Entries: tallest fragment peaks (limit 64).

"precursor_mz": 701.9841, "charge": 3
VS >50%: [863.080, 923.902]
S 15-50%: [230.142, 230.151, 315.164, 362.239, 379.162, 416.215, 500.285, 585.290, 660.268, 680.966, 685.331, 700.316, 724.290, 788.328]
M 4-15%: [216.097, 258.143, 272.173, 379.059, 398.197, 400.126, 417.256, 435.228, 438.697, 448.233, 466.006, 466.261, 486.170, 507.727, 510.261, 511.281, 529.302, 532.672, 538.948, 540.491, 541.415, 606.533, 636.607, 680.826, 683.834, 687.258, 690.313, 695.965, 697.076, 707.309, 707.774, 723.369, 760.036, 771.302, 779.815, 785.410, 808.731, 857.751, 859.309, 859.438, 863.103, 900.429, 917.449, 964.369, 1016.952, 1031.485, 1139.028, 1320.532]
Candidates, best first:
1) (cam)-SLGTIQQC(cam)C(cam)DAIDHLC(cam)R (likely, 65%)
Labelled peaks: 448.233 [y3] | 585.290 [y4] | 700.316 [y5] | 660.268 [y10++] | 724.290 [y11++] | 788.328 [y12++] | 923.902 [y15++] | 258.143 [b2] | 315.164 [b3] | 416.215 [b4] | 529.302 [b5] | 785.410 [b7] | 779.815 [y12-NH3++] | 398.197 [b4-H2O] | 511.281 [b5-H2O] | 230.151 [a2]

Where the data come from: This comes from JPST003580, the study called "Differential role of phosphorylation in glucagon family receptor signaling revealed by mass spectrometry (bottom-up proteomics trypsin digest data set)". The sample was taken from Homo sapiens. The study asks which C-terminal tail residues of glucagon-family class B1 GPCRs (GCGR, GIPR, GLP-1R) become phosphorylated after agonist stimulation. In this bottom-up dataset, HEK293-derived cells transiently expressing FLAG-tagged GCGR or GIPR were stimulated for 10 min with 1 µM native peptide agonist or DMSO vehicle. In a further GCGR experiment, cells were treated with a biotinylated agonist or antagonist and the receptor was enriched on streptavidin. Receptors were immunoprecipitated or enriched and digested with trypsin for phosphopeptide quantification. Sample details: strain: FreeStyle 293-F; material: cells; treatment: vehicle (DMSO); time: 10 min. enzyme=trypsin.